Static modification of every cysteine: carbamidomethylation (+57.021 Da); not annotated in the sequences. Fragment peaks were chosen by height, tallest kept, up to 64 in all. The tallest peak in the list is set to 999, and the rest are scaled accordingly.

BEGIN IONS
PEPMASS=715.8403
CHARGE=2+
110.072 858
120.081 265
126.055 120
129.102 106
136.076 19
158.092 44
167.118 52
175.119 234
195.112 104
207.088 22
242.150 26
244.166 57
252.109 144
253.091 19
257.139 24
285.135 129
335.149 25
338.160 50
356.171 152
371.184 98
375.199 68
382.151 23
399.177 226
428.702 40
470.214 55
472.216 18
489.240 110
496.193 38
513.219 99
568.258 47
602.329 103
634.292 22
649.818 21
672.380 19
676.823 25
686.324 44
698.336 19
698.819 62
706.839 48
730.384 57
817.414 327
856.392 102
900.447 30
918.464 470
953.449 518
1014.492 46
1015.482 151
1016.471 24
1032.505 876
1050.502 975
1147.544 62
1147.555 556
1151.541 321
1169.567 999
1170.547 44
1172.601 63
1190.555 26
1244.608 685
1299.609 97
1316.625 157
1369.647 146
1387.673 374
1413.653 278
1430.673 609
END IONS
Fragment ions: {"y1": 175.119, "y3": 375.199, "y4": 489.240, "y5": 602.329, "y6": 730.384, "y7": 817.414, "y8": 918.464, "y9": 1032.505, "y10": 1169.567, "y11": 1316.625, "b3": 399.177, "b4": 513.219, "y1-NH3": 158.092, "y4-NH3": 472.216, "y8-H2O": 900.447, "y9-H2O": 1014.492, "y9-NH3": 1015.482, "y10-H2O": 1151.541, "y11-NH3": 1299.609, "y11-H2O²⁺": 649.818, "b4-NH3": 496.193, "a3": 371.184, "prec-H2O²⁺": 706.839, "prec": 1430.673, "QI internal": 242.150, "HN internal": 252.109, "FH-CO internal": 257.139, "FH internal": 285.135, "Imm-H": 110.072, "Imm-F": 120.081}
Candidate: [Carbamyl]-AFHNTSQINAER
Estimated confidence: 85%
Calculated mass: 1429.6698 Da | Mass error: -2.6 ppm | Matched intensity: 58% | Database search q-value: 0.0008 | From protein: T-complex protein 1 subunit alpha (NEMVEDRAFT_v1g109595, A7S924) | Location: 419-430 | Observed mass: 1429.666 Da | Residues the ladder does not order: A10-E11

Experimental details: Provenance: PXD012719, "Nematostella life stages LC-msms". Sampled organism(s): Nematostella vectensis. Enzyme used for proteolysis: trypsin. Run on Q Exactive. Fragment peaks have been charge-reduced to 1+ wherever their charge could be determined.